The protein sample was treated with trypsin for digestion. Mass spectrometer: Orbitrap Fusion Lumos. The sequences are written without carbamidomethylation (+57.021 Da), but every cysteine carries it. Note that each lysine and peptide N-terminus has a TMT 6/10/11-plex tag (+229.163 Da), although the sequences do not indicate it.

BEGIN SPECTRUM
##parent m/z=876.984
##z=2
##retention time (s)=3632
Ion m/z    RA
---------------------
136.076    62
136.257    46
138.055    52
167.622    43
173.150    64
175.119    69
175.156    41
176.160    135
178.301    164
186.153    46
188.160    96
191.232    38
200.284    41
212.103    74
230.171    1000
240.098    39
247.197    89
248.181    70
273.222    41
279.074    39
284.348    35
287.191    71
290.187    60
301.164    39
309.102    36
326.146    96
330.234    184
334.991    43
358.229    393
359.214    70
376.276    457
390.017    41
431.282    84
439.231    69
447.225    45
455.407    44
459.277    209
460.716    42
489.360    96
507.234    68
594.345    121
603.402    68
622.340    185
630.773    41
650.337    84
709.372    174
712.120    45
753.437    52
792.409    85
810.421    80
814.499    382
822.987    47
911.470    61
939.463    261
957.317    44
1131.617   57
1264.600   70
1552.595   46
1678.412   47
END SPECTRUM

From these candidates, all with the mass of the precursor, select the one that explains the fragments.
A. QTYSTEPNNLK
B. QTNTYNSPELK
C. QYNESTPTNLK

A, namely QTYSTEPNNLK.

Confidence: very strong, 99%
Fragment ions: 136.076 is imm. Y | 212.103 is internal-PN | 230.171 is whole tag | 326.146 is internal-PNN | 330.234 is a1 | 358.229 is b1 | 376.276 is y1 | 431.282 is a2 | 439.231 is internal-PNNL | 459.277 is b2 | 489.360 is y2 | 594.345 is a3 | 603.402 is y3 | 622.340 is b3 | 709.372 is b4 | 792.409 is b5-18 | 810.421 is b5 | 814.499 is y5 | 911.470 is a6 | 939.463 is b6 | 1131.617 is y8 | 1264.600 is b9